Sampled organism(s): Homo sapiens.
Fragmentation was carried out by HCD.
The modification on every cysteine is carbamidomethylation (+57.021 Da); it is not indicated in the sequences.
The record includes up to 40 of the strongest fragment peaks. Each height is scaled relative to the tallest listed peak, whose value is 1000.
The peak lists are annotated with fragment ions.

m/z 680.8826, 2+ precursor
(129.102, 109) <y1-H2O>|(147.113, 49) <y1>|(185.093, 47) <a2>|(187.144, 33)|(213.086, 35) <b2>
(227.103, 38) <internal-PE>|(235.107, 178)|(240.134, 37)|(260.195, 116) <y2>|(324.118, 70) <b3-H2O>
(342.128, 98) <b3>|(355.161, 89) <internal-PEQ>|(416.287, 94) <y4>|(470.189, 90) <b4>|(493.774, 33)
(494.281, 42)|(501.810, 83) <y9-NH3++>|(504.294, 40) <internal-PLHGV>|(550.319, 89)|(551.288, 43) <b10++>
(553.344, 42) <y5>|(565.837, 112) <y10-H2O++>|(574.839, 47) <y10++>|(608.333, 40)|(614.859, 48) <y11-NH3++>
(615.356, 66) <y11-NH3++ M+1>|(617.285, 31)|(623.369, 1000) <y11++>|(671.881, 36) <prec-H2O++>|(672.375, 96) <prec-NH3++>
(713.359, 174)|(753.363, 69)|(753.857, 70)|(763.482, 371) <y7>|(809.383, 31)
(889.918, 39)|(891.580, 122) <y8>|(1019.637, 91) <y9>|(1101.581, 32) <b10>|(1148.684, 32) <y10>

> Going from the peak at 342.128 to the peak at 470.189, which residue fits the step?
The observed gap, 128.061, agrees with the residue mass of glutamine (Q), 128.059.

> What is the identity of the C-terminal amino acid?
Lysine (K)

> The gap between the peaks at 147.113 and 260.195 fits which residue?
Measured gap 113.082 versus residue mass 113.084: a match to leucine or isoleucine (L/I).

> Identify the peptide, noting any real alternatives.
DPEQKPLHGVLK
Confidence in the match: 0.99